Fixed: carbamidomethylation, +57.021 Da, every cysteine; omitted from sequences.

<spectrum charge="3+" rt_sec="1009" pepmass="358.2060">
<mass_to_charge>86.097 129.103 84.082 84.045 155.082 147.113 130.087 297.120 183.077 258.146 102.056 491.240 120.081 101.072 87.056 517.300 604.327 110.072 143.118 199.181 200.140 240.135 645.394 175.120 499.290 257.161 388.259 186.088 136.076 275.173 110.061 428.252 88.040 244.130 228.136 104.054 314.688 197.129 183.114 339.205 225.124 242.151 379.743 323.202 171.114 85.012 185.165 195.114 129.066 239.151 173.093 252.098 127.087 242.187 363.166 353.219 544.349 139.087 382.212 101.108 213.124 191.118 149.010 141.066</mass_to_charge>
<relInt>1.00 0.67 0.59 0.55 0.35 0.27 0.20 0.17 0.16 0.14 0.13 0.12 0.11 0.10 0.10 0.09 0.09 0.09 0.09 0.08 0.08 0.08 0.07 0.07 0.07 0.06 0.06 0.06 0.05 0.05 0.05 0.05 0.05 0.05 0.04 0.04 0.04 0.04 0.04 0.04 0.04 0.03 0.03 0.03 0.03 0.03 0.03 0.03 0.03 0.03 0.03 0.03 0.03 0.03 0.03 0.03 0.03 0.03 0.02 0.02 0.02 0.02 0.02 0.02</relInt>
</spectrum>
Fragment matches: {"84.045": "immonium E-H2O", "84.082": "immonium K-NH3", "86.097": "immonium L/I", "87.056": "immonium N", "101.072": "immonium Q", "101.108": "immonium K", "102.056": "a1", "129.103": "y1-H2O", "130.087": "y1-NH3", "147.113": "y1", "173.093": "a2", "183.077": "b2-H2O", "257.161": "y2-H2O", "258.146": "y2-NH3", "275.173": "y2", "297.120": "b3-H2O", "314.688": "y5-NH3²⁺", "323.202": "y5²⁺", "379.743": "y6²⁺", "388.259": "y3", "428.252": "y7-NH3²⁺", "499.290": "y4-H2O", "517.300": "y4", "645.394": "y5"}
Proposed peptide: EANLKELQK
P(correct): 0.99
Could also be: none
Modifications: none; Calculated mass: 1071.5924 Da; Error: +3.5 ppm; Share of listed intensity explained: 68%; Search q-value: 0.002; Protein: Putative hydroxylamine oxidoreductase hao (hao, Q1Q5N7); Neutral mass: 1071.596 Da; Specificity: one end was not made by the enzyme

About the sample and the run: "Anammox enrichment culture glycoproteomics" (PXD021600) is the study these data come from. Species listed for the study: Candidatus Kuenenia stuttgartensis and Candidatus Brocadia sapporoensis. Conditions of this sample: material: enrichment culture biomass. Proteolysis was carried out with trypsin. The mass spectrometer used was Q Exactive, with HCD as the fragmentation method.